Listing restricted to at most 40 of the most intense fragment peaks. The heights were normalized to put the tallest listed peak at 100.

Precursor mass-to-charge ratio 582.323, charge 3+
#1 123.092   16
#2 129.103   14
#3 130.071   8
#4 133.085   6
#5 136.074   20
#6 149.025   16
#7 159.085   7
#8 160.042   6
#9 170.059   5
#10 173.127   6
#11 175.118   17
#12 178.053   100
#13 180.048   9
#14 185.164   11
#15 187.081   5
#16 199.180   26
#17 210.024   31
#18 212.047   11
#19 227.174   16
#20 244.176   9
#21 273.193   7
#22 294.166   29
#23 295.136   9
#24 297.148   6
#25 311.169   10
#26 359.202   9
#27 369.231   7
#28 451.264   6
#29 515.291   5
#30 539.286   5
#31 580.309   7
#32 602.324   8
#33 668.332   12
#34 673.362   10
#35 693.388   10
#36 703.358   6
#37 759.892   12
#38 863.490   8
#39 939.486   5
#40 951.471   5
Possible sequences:
1. RGVPEELTGLLEYLR 0.99
Theoretical neutral mass: 1743.9519 Da | Protein's organism: Mus musculus | Cleavage: one end was not made by the enzyme
Explained peaks:
imm. Y 136.074
y1 175.118
y3 451.264
b5 539.286
y4 580.309
b6 668.332
y5 693.388
y7 863.490
b9 939.486

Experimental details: The material is from Mus musculus. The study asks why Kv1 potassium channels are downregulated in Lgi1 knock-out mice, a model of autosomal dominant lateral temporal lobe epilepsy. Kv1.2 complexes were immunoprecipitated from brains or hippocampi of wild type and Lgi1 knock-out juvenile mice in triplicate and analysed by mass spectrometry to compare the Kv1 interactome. Digestion enzyme: trypsin. Mass spectrometer: Q Exactive.